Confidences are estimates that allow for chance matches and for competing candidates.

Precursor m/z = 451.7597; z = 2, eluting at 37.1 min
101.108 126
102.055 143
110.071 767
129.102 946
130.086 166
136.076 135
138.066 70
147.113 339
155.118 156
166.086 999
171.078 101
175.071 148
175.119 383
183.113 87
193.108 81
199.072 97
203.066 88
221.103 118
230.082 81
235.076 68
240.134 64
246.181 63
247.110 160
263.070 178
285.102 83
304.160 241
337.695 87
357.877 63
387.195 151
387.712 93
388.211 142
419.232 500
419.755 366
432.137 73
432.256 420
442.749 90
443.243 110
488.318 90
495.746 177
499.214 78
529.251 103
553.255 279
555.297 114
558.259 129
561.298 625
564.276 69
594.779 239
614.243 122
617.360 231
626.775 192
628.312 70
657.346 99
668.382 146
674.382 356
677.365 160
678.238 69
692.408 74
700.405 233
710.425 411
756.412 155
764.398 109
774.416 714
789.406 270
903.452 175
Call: KPGQM[Oxidation]VVK
ID confidence: firm
Competing matches: none
Formula: C39H71N11O11S
Monoisotopic mass: 901.5055 Da
Precursor mass error: -0.7 ppm
Explained intensity: 23%
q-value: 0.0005
Observed mass: 901.505 Da
Stretches of unproven order: G3-V6
Identified fragments:
m/z 101.108: a1
m/z 129.102: y1-H2O
m/z 130.086: y1-NH3
m/z 147.113: y1
m/z 246.181: y2
m/z 387.712: y7++
m/z 442.749: prec-H2O++
m/z 443.243: prec-NH3++
m/z 657.346: b6
m/z 677.365: y6
m/z 692.408: b7-CH4SO
m/z 756.412: b7
m/z 774.416: y7

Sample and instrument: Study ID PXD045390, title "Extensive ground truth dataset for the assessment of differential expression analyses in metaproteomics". The protease used was trypsin. Mass spectrometer Orbitrap Exploris 480, fragmentation HCD.